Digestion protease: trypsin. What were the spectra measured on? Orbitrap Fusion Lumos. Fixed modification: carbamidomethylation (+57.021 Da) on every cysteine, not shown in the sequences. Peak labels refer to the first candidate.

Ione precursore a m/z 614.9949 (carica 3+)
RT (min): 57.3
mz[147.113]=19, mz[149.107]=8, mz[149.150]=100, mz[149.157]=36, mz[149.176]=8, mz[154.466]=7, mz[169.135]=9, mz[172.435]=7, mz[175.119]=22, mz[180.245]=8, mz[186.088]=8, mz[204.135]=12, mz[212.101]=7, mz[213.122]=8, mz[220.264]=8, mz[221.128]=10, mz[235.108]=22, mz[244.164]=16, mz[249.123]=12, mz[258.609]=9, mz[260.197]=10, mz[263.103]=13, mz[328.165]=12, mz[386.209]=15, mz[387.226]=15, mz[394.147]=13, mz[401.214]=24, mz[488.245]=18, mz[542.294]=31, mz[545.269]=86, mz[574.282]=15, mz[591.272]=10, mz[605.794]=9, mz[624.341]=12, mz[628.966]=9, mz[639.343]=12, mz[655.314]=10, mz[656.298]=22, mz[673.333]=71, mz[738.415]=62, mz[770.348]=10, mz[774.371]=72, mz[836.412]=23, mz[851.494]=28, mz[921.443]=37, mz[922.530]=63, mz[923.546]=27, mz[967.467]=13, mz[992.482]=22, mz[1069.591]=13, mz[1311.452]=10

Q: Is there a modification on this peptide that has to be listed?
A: Nope.

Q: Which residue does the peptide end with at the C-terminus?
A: R = arginine.

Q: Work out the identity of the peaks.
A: 545.269: y5; 774.371: y7; 673.333: y6; 922.530: b9; 738.415: b7; 921.443: y8; 542.294: b5; 851.494: b8; 401.214: y3; 656.298: y6-17; 992.482: y9; 175.119: y1; 488.245: y4; 1069.591: b10; 639.343: b6; 249.123: internal FT; 328.165: y6-18(2+); 221.128: internal FT-28; 655.314: y6-18; 186.088: internal AN

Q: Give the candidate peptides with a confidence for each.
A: KVANEPVLAFTQGSPER (0.99)

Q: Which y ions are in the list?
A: y1, y3, y4, y5, y6, y7, y8 and y9.

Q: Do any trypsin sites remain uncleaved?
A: Total missed: 1 (after K1).

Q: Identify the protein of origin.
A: Delta-1-pyrroline-5-carboxylate dehydrogenase, mitochondrial (ALDH4A1, P30038), residues 31 to 47.